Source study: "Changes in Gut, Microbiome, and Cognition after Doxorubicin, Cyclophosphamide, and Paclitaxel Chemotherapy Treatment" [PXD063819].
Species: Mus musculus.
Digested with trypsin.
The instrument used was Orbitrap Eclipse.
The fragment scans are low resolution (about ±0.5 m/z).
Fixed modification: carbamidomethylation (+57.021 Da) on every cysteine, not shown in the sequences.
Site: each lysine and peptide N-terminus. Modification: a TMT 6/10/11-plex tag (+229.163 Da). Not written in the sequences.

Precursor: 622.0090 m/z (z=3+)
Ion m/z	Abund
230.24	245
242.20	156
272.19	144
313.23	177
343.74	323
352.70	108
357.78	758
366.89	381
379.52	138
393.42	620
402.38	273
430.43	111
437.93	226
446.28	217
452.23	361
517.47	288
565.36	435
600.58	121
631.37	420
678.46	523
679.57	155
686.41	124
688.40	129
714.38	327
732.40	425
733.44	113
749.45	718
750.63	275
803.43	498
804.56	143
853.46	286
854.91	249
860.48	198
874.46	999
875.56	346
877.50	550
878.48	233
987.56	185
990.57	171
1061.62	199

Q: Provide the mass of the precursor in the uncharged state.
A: 1863.005 Da, where the mass equals 3 times (m/z − 1.00728).

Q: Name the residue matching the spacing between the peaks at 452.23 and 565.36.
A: Measured gap 113.13 versus residue mass 113.08: a match to leucine or isoleucine (L/I).

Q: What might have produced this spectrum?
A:
1. TDANTAALQAILYNR, 99%

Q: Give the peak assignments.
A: 452.23 -> y3 | 565.36 -> y4 | 678.46 -> y5 | 749.45 -> y6 | 877.50 -> y7 | 990.57 -> y8 | 1061.62 -> y9 | 446.28 -> b2 | 631.37 -> b4 | 732.40 -> b5 | 366.89 -> b5(2+) | 803.43 -> b6 | 402.38 -> b6(2+) | 874.46 -> b7 | 437.93 -> b7(2+) | 987.56 -> b8 | 272.19 -> y2-NH3 | 860.48 -> y7-NH3 | 714.38 -> b5-H2O | 679.57 -> y5 13C | 733.44 -> b5 13C | 750.63 -> y6 13C | 804.56 -> b6 13C | 875.56 -> b7 13C | 878.48 -> y7 13C

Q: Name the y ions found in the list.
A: y3, y4, y5, y6, y7, y8 and y9.

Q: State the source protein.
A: NADH-ubiquinone oxidoreductase chain 5 (Mtnd5, P03921), residues 162 to 176 (shared; other genes: 2).